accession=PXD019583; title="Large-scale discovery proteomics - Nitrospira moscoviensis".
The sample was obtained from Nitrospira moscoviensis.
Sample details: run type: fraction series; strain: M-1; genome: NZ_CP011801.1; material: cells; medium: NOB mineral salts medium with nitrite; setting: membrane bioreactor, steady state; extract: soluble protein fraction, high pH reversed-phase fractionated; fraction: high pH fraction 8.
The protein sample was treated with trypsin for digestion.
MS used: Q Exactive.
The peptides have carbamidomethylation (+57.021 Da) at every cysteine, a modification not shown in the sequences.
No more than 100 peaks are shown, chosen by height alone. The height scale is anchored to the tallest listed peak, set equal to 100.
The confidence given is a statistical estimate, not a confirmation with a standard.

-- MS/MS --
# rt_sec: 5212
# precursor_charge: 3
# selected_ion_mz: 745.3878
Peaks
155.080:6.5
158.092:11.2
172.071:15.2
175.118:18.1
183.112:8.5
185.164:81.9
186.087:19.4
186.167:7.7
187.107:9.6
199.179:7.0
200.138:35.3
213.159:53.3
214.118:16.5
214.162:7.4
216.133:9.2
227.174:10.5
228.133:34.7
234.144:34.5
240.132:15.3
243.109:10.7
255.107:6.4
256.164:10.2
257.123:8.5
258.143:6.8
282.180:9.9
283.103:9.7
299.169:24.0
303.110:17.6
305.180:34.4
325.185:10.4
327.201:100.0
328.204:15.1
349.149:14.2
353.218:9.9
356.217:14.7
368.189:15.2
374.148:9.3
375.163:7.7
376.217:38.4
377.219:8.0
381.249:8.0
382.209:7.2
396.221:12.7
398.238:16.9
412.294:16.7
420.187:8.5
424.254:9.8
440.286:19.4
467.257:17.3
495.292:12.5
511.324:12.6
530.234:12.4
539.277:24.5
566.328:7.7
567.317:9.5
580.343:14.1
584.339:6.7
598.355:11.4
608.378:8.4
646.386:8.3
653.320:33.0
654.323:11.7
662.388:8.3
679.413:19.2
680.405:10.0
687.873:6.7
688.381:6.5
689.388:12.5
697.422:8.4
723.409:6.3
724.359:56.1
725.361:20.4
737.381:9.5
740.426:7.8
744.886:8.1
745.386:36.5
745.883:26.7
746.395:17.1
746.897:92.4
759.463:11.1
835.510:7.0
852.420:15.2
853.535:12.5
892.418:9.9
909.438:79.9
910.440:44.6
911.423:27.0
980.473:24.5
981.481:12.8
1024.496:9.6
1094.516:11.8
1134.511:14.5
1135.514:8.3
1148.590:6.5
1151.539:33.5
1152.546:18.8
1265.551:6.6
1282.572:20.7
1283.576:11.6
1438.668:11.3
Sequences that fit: {"IVNIASVVGVMGNAGQANYAASK": "confident, 99%"}
Modified residues: none | Calculated monoisotopic mass: 2233.1525 Da | Error: -4.9 ppm | Matched intensity: 69% | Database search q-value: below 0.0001 | Protein match: 3-oxoacyl-[acyl-carrier-protein] reductase (fabG, A0A0K2G836) | Taxon: Nitrospira moscoviensis | Order not shown by the fragments: I1-V2, G9-V10, S22-K23
Identified fragments: y2 = 234.144, y3 = 305.180, y4 = 376.217, y5 = 539.277, y6 = 653.320, y7 = 724.359, y8 = 852.420, y9 = 909.438, y10 = 980.473, y11 = 1094.516, y12 = 1151.539, y13 = 1282.572, y15 = 1438.668, b2 = 213.159, b3 = 327.201, b4 = 440.286, b5 = 511.324, b6 = 598.355, b7 = 697.422, y2-H2O = 216.133, y9-NH3 = 892.418, y12-NH3 = 1134.511, y13-NH3 = 1265.551, b6-H2O = 580.343, b7-H2O = 679.413, a2 = 185.164, prec+++ = 745.386, int(NA-CO) = 158.092, int(GN) = 172.071, int(NA) = 186.087, int(SV) = 187.107, int(NI-CO) = 200.138, int(VN) = 214.118, int(NI) = 228.133, int(ASV-H2O) = 240.132, int(GNA) = 243.109, int(VVG) = 256.164, int(AGQ) = 257.123, int(ASV) = 258.143, int(NIA) = 299.169, int(MGN) = 303.110, int(ANY) = 349.149, int(MGNA) = 374.148, int(VNIA) = 398.238, int(ANYA) = 420.187, a2 M+1 = 186.167, b2 M+1 = 214.162, b3 M+1 = 328.204, y4 M+1 = 377.219, y6 M+1 = 654.323, y7 M+1 = 725.361, y9 M+1 = 910.440, y10 M+1 = 981.481, y12-NH3 M+1 = 1135.514, y12 M+1 = 1152.546, y13 M+1 = 1283.576